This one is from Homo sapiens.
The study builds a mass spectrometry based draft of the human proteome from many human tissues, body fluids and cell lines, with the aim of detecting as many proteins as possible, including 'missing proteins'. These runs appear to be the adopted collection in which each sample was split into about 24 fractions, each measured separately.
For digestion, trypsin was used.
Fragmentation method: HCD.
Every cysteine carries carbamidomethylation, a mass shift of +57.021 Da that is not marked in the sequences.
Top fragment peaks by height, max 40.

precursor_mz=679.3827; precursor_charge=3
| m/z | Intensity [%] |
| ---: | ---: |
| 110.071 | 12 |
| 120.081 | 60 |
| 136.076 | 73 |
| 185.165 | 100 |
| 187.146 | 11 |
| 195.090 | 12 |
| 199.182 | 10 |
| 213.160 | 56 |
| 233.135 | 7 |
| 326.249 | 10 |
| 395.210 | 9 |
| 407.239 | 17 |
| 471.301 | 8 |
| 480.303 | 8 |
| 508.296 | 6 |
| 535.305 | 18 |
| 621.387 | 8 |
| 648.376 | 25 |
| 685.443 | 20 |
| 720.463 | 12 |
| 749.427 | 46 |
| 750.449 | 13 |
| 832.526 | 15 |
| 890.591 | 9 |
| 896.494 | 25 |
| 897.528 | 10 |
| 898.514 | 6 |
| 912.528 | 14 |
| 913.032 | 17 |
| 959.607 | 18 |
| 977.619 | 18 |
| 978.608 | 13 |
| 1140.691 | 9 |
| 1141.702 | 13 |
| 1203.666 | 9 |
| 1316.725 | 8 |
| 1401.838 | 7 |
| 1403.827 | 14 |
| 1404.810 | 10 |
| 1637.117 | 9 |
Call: LVLIGHSIGSYFTLQM(ox)LK (0.90)
Theoretical neutral mass: 2035.1176 Da | Share of listed intensity explained: 57% | Cleavages seen: 6 of 17 | Observed mass: 2035.126 Da
Explained peaks:
* 407.239 = y3+ +M(ox)LK
* 648.376 = y5+ +LQ
* 749.427 = y6+ +T
* 896.494 = y7+ +F
* 213.160 = b2+ +LV
* 326.249 = b3+ +L
* 185.165 = a2+
* 195.090 = GH internal
* 110.071 = H immonium
* 120.081 = F immonium
* 136.076 = Y immonium